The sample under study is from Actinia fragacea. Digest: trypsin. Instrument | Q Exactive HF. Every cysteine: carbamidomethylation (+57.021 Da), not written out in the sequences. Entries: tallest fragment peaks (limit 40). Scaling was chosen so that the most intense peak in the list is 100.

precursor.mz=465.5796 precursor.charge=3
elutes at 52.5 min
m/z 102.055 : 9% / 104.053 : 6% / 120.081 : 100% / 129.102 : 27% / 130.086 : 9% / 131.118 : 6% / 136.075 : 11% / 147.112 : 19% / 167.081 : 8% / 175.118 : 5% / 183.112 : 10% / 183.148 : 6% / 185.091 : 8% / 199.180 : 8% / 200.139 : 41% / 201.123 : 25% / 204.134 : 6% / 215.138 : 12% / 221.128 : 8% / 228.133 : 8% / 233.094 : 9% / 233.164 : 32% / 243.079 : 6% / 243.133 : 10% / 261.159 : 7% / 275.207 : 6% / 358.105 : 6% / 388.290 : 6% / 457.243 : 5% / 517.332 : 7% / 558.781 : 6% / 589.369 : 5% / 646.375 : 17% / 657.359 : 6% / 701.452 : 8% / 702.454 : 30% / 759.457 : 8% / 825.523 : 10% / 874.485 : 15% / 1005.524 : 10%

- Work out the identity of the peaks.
  147.112 → y1 +K
275.207 → y2 +K
388.290 → y3 +L
517.332 → y4 +E
646.375 → y5 +E
759.457 → y6 +I
874.485 → y7 +D
1005.524 → y8 +M
261.159 → b2 +FL
129.102 → y1-18
130.086 → y1-17
558.781 → y9-18^2
233.164 → a2
215.138 → internal-LE-28
243.133 → internal-LE
102.055 → E immonium
104.053 → M immonium
120.081 → F immonium

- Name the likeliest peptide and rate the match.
  FLEMDIEELKK
Confidence: firm

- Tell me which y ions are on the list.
  y1, y2, y3, y4, y5, y6, y7 and y8.

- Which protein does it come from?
  Major antigen-like (LOC116302482, A0A6P8ILJ0, Actinia tenebrosa), residues 856 to 866.